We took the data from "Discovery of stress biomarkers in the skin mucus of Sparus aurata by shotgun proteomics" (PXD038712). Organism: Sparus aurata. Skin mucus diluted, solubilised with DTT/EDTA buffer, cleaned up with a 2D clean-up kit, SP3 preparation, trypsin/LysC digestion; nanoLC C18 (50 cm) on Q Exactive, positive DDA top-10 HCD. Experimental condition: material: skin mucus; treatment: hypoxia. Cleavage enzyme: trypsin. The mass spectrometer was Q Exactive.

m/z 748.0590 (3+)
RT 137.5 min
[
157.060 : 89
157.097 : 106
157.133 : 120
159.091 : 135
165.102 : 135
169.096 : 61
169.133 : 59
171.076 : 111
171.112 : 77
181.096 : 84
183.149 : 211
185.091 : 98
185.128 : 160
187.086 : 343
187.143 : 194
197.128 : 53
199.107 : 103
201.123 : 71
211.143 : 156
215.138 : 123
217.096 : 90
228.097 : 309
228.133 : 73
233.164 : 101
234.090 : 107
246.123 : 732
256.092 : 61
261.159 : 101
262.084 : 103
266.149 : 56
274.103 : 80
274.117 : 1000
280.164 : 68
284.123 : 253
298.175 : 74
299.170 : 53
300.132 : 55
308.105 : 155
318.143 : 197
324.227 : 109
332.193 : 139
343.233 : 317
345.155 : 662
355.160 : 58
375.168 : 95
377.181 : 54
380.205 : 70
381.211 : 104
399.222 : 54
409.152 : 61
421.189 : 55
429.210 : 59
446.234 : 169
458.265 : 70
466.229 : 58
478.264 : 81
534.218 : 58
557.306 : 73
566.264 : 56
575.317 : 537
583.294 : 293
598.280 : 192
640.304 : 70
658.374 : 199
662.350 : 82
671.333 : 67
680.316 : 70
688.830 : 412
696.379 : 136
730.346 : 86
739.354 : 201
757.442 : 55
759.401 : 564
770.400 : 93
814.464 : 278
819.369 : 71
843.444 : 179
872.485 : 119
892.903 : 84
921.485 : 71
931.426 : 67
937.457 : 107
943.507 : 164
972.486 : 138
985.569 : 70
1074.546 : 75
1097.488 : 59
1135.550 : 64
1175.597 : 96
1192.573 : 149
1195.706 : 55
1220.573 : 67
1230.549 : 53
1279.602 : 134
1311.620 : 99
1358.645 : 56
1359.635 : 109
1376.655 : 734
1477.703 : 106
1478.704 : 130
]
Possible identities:
* GTDVNIAVPTVTMEGVSIDPVK | strong
Modifications: none | Share of listed intensity explained: 11% | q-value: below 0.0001 | Source protein: AHNAK nucleoprotein (AHNAK, A0A671VWS5) | Protein positions: 6085-6106 | Measured neutral mass: 2241.155 Da
Fragment matches: 256.092 b3-H2O, 274.103 b3, 343.233 y3, 355.160 b4-H2O, 399.222 y8-NH3(2+), 658.374 y6, 671.333 b7, 757.442 y7, 770.400 b8, 814.464 y8, 943.507 y9, 1074.546 y10, 1175.597 y11